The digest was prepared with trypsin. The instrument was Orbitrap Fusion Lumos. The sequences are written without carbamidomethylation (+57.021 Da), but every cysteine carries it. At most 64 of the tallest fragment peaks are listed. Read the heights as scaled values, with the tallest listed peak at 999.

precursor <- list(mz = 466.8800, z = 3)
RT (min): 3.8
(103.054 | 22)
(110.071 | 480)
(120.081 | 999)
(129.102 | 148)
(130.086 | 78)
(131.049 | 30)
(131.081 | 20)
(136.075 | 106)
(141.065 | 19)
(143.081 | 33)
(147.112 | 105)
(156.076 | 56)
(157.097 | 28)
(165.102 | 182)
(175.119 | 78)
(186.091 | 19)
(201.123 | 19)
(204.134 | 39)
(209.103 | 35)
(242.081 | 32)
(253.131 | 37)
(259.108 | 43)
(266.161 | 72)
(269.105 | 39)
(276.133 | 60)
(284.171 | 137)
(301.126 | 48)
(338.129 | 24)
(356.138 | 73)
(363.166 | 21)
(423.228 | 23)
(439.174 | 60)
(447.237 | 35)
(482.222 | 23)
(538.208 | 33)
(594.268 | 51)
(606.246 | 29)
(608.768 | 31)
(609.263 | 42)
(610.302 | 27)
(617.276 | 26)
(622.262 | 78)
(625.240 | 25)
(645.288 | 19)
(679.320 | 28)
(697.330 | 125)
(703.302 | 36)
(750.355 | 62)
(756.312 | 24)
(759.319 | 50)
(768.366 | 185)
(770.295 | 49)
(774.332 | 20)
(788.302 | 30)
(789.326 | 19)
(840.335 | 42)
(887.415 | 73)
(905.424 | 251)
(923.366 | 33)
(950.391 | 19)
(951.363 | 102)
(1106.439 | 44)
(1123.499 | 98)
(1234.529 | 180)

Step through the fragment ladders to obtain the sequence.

Taking the precursor at m/z 466.8800 with its charge of 3+, we get a neutral mass of 1397.618 Da.

y series (read from the C-terminus; start 19.018, water plus a proton):
y1 147.112: +128.094 = K
y2 284.171: +137.059 = H
y3 447.237: +163.066 = Y
y4 610.302: +163.065 = Y
y5 697.330: +87.028 = S
y6 768.366: +71.036 = A
y7 905.424: +137.058 = H
y9 1123.499: +218.075 = a gap that may be A + M(+15.99), or M + S (this step gives no order)
Delta mass, final y ion to intact peptide (MH+): 275.13 = a gap that may be F + Q, or K + M(+15.99) (this step gives no order)

b ions in order from the N-terminus, measured from a proton (1.007):
b2 276.133: +275.126 = a gap that may be F + Q, or K + M(+15.99) (this step gives no order)
b3 363.166: +87.033 = S
b ion 789.326: +426.160 = an unassigned stretch

From b 363.166, y 905.424 and the neutral mass: 131.04 = M

That gives {275.126}SMHASYYHK; these steps do not settle the rest.

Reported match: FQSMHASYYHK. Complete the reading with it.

The gap of 275.126 is FQ, calculated 275.127.
Calculated mass 1397.619 Da; observed 1397.618 Da.

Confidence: very high
Assignments: 120.081 -> F immonium | 110.071 -> H immonium | 905.424 -> y7 | 768.366 -> y6 | 129.102 -> y1-H2O | 284.171 -> y2 | 697.330 -> y5 | 136.075 -> Y immonium | 147.112 -> y1 | 1123.499 -> y9 | 130.086 -> y1-NH3 | 356.138 -> SMH internal | 887.415 -> y7-H2O | 266.161 -> y2-H2O | 750.355 -> y6-H2O | 276.133 -> b2 | 301.126 -> YH internal | 259.108 -> b2-NH3 | 269.105 -> MH internal | 447.237 -> y3 | 209.103 -> HA internal | 679.320 -> y5-H2O | 610.302 -> y4 | 617.276 -> y10-H2O 2+ | 338.129 -> SMH-H2O internal | 363.166 -> b3 | 789.326 -> b7